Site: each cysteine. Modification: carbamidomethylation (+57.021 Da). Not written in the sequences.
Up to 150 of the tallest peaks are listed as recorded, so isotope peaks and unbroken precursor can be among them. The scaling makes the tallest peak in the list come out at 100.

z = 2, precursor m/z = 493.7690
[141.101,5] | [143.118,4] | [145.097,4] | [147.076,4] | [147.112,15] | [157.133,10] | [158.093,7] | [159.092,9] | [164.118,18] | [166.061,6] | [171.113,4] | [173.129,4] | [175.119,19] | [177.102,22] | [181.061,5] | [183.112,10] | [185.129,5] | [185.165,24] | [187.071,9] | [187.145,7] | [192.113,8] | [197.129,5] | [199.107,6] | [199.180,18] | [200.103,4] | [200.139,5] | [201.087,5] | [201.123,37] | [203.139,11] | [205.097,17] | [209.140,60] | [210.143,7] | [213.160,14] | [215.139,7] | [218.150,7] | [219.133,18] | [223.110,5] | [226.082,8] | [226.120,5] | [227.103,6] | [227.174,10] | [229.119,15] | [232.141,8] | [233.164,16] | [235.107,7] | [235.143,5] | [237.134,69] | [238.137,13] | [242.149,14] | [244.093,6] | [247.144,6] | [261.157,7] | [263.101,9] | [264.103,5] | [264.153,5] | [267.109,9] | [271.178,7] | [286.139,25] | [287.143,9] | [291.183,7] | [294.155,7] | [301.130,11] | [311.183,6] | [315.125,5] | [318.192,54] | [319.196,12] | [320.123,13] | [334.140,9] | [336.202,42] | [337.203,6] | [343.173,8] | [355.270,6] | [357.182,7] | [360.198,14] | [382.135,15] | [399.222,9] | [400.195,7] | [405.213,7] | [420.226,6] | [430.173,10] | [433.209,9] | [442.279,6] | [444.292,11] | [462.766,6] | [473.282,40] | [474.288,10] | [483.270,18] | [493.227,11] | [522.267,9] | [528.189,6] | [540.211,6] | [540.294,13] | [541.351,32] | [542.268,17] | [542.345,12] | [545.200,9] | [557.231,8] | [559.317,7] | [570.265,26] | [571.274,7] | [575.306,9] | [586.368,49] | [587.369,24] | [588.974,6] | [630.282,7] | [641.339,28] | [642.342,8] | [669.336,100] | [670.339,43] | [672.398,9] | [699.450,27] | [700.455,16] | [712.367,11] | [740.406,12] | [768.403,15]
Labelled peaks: {"219.133": "y2 +LS", "237.134": "b2 +HV", "336.202": "b3 +V", "483.270": "b4 +F", "540.294": "b5 +G", "669.336": "b6 +E", "768.403": "b7 +V", "201.123": "y2-H2O", "318.192": "b3-H2O", "209.140": "a2", "641.339": "a6", "740.406": "a7", "286.139": "internal-GEV", "334.140": "internal-FGE", "399.222": "internal-GEVL", "433.209": "internal-VFGE", "210.143": "a2 isotope", "238.137": "b2 isotope", "287.143": "internal-GEV isotope", "319.196": "b3-H2O isotope", "337.203": "b3 isotope", "642.342": "a6 isotope", "670.339": "b6 isotope"}
Peptide call: HVVFGEVLS [very high]
Modified residues: none | Calculated mass: 985.5233 Da | Matched intensity: 39% | Bond coverage: 6 of 8 | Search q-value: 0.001 | Source protein: peptidylprolyl isomerase (MMYC01_201904, A0A175WBJ4) | Location: 140-148 | Species: Madurella mycetomatis | Cleavage: one end was not made by the enzyme | Order taken from the database: H1-V2, L8-S9

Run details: Sample species: Madurella mycetomatis. Sample conditions: strain: MM55; material: mycelia; treatment: iron limitation; time: 7 days; medium: iron-deplete yeast nitrogen base with glucose and glutamine, pH 6.5; extract: SDS lysate, FASP tryptic digest. Peptides were produced with trypsin as the protease. Note that the data were acquired on Q Exactive with HCD fragmentation.